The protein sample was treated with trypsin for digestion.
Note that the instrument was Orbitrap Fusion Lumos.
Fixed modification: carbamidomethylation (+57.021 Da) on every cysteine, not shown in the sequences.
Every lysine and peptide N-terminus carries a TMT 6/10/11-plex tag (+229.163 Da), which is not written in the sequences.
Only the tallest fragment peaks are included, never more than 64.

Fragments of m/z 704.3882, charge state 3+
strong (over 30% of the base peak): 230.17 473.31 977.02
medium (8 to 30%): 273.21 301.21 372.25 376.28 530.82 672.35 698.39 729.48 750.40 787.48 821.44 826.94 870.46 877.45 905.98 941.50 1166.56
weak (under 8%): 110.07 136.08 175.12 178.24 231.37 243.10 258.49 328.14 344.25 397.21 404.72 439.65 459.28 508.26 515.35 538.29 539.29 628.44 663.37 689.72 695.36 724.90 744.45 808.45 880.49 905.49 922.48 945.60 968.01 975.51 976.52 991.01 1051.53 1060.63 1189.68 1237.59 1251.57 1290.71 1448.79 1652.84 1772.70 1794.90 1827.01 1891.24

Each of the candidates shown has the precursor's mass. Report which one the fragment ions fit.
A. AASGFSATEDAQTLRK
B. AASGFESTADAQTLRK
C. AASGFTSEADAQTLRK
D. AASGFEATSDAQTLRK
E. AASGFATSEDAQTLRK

The answer is A, AASGFSATEDAQTLRK. b and y ions that find a matching peak: 22 for A, 17 for B, 17 for C, 17 for D and 19 for E.

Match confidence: 0.99
Identified fragments: 230.17 [intact tag] | 273.21 [a1+] | 301.21 [b1+] | 344.25 [a2+] | 372.25 [b2+] | 376.28 [y1+] | 459.28 [b3+] | 473.31 [y6++] | 515.35 [y2-NH3+] | 530.82 [y7++] | 628.44 [y3-NH3+] | 663.37 [b5+] | 698.39 [parent-H2O+++] | 724.90 [y11++] | 729.48 [y4-NH3+] | 750.40 [b6+] | 821.44 [b7+] | 826.94 [y13++] | 870.46 [y14++] | 905.98 [y15++] | 922.48 [b8+] | 945.60 [y6+] | 1051.53 [b9+] | 1060.63 [y7+] | 1166.56 [b10+] | 1189.68 [y8+] | 1237.59 [b11+] | 1290.71 [y9+] | 1448.79 [y11+]